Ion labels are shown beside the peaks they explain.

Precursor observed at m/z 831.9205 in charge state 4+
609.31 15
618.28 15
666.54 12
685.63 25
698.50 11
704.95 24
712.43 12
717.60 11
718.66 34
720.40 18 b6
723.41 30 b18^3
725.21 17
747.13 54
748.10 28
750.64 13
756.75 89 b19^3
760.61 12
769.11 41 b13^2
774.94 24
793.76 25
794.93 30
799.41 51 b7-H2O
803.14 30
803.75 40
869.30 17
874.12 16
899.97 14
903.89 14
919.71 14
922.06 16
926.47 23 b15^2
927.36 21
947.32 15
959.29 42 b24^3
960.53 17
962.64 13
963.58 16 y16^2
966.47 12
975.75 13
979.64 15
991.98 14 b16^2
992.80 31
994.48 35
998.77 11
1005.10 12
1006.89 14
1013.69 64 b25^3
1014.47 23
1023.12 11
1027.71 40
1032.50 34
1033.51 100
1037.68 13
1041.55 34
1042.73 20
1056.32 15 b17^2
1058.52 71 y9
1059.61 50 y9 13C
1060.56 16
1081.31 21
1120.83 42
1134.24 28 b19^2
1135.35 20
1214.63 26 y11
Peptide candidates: {"DLRAYTPGYKFSHWEMKGVPLRLEYGPN": "confident, 99%"}
Modified residues: none; Intensity explained: 34%; Backbone bonds with an ion: 10 of 27; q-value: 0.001; Source protein: Putative proline--tRNA ligase C19C7.06 (prs1, O60155); Measured neutral mass: 3323.653 Da; Order not shown by the fragments: D1-T6, P7-S12, W14-E15, P20-E24, G26-N28

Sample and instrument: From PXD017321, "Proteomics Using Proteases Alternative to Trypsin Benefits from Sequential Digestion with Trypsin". The sample under study is from Schizosaccharomyces pombe OY26. Experimental condition: strain: oy26; material: whole cell lysate; extract: in-gel digest with AspN. Proteins were digested with Asp-N. MS2 spectra: CID, acquired on LTQ Orbitrap Elite. Fragments were measured at unit resolution, so match them within 0.5 m/z.